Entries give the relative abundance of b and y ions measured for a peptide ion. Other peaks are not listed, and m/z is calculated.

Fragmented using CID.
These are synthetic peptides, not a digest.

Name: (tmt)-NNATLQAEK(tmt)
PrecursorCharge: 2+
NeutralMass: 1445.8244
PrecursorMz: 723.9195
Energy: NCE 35
mzs: [344.213, 376.276, 458.256, 495.295, 505.318, 529.293, 552.317, 576.355, 630.341, 704.414, 743.425, 817.498, 871.484, 918.546, 942.521, 989.583, 1071.563, 1103.626]
intensities: [0.17, 1.00, 0.60, 0.03, 0.70, 0.21, 0.06, 0.50, 0.39, 0.46, 0.29, 0.23, 0.50, 0.45, 0.38, 0.37, 0.82, 0.11]
ann: ["b1", "y1", "b2", "y7(2+)", "y2", "b3", "y8(2+)", "y3", "b4", "y4", "b5", "y5", "b6", "y6", "b7", "y7", "b8", "y8"]

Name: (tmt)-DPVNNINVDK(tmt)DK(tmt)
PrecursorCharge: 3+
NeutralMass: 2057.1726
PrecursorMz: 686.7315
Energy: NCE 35
mzs: [345.197, 376.276, 424.784, 442.250, 482.297, 491.303, 531.832, 541.318, 588.853, 645.395, 655.361, 702.417, 759.438, 769.404, 784.446, 808.972, 841.959, 848.561, 857.499, 882.488, 963.588, 996.531, 1062.656, 1095.600, 1176.699, 1210.627]
intensities: [0.30, 0.30, 0.52, 0.02, 0.05, 0.05, 0.04, 0.05, 0.09, 0.06, 0.06, 0.07, 0.11, 0.10, 0.06, 0.02, 0.59, 0.19, 1.00, 0.05, 0.08, 0.04, 0.03, 0.02, 0.06, 0.17]
ann: ["b1", "y1", "y3(2+)", "b2", "y4(2+)", "y2", "y5(2+)", "b3", "y6(2+)", "y7(2+)", "b4", "y8(2+)", "y9(2+)", "b5", "b10(2+)", "y10(2+)", "b11(2+)", "y3", "y11(2+)", "b6", "y4", "b7", "y5", "b8", "y6", "b9"]

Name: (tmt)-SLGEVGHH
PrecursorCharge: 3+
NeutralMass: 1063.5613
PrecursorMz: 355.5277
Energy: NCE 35
mzs: [147.071, 156.077, 175.582, 225.116, 289.638, 293.136, 317.202, 318.148, 374.690, 430.286, 449.226, 455.253, 487.308, 578.268, 616.350, 635.290]
intensities: [0.01, 0.45, 0.07, 0.62, 0.18, 0.08, 0.14, 0.59, 0.03, 0.86, 0.92, 0.17, 0.59, 0.07, 1.00, 0.04]
ann: ["y2(2+)", "y1", "y3(2+)", "y4(2+)", "y5(2+)", "y2", "b1", "y6(2+)", "y7(2+)", "b2", "y4", "b7(2+)", "b3", "y5", "b4", "y6"]

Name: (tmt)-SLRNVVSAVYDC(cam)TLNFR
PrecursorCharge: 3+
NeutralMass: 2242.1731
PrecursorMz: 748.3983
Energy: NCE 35
mzs: [293.697, 317.202, 322.187, 350.719, 400.253, 405.700, 430.286, 436.230, 449.787, 463.213, 493.303, 528.822, 544.745, 549.314, 578.356, 586.387, 594.279, 629.798, 650.362, 659.888, 673.314, 700.430, 717.401, 722.848, 772.382, 797.416, 799.499, 810.393, 829.404, 847.940, 898.567, 904.482, 907.454, 925.420, 961.504, 963.996, 985.599, 1035.038, 1056.636, 1088.483, 1155.705, 1187.551, 1258.589, 1318.768, 1345.620, 1444.689, 1543.757]
intensities: [0.03, 0.02, 0.02, 0.06, 0.08, 0.01, 0.04, 0.10, 0.07, 0.02, 0.13, 0.24, 0.07, 0.07, 0.39, 0.02, 0.02, 0.03, 0.14, 0.17, 0.06, 0.05, 1.00, 0.04, 0.03, 0.07, 0.02, 0.49, 0.03, 0.10, 0.06, 0.06, 0.03, 0.24, 0.12, 0.01, 0.06, 0.09, 0.10, 0.28, 0.08, 0.08, 0.03, 0.01, 0.05, 0.01, 0.01]
ann: ["b3(2+)", "b1", "y2", "b4(2+)", "b5(2+)", "y6(2+)", "b2", "y3", "b6(2+)", "y7(2+)", "b7(2+)", "b8(2+)", "y8(2+)", "y4", "b9(2+)", "b3", "y9(2+)", "y10(2+)", "y5", "b10(2+)", "y11(2+)", "b4", "b11(2+)", "y12(2+)", "y13(2+)", "b12(2+)", "b5", "y6", "y14(2+)", "b13(2+)", "b6", "b14(2+)", "y15(2+)", "y7", "b15(2+)", "y16(2+)", "b7", "b16(2+)", "b8", "y8", "b9", "y9", "y10", "b10", "y11", "y12", "y13"]

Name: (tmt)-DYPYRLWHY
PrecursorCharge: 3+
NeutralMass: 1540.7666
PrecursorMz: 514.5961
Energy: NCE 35
mzs: [182.081, 319.140, 345.197, 462.742, 505.219, 508.260, 519.284, 599.296, 612.324, 618.303, 680.854]
intensities: [0.12, 0.12, 0.53, 0.18, 0.15, 0.24, 0.03, 0.47, 0.38, 0.03, 1.00]
ann: ["y1", "y2", "b1", "b5(2+)", "y3", "b2", "b6(2+)", "y8(2+)", "b7(2+)", "y4", "b8(2+)"]

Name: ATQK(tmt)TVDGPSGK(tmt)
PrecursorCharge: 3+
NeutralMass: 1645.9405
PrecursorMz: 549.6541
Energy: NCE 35
mzs: [173.092, 301.151, 309.195, 329.708, 337.705, 376.276, 380.232, 395.219, 429.766, 433.297, 444.753, 487.279, 495.277, 515.790, 520.329, 564.317, 607.833, 617.382, 636.343, 658.409, 673.906, 674.403, 737.935, 759.456, 788.459, 789.430, 858.525, 888.499, 973.552, 989.547, 1030.573]
intensities: [0.02, 0.03, 0.26, 0.04, 0.12, 0.13, 0.07, 0.17, 0.50, 0.18, 0.04, 0.32, 0.03, 0.22, 0.14, 0.02, 0.09, 0.20, 0.05, 0.06, 0.05, 0.33, 0.01, 0.03, 0.05, 1.00, 0.11, 0.03, 0.08, 0.01, 0.08]
ann: ["b2", "b3", "y4(2+)", "b4(2+)", "y5(2+)", "y1", "b5(2+)", "y6(2+)", "b6(2+)", "y2", "y7(2+)", "b7(2+)", "y8(2+)", "b8(2+)", "y3", "b9(2+)", "b10(2+)", "y4", "b11(2+)", "b4", "y9(2+)", "y5", "y10(2+)", "b5", "y11(2+)", "y6", "b6", "y7", "b7", "y8", "b8"]

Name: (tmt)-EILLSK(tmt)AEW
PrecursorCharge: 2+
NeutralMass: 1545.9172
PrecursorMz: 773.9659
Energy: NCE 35
mzs: [359.213, 472.297, 571.881, 585.381, 594.863, 607.400, 671.921, 698.465, 762.435, 785.497, 849.467, 962.551, 1075.635, 1188.719]
intensities: [0.15, 0.15, 0.27, 0.17, 0.02, 0.28, 1.00, 0.14, 0.05, 0.04, 0.14, 0.12, 0.14, 0.10]
ann: ["b1", "b2", "b6(2+)", "b3", "y8(2+)", "b7(2+)", "b8(2+)", "b4", "y4", "b5", "y5", "y6", "y7", "y8"]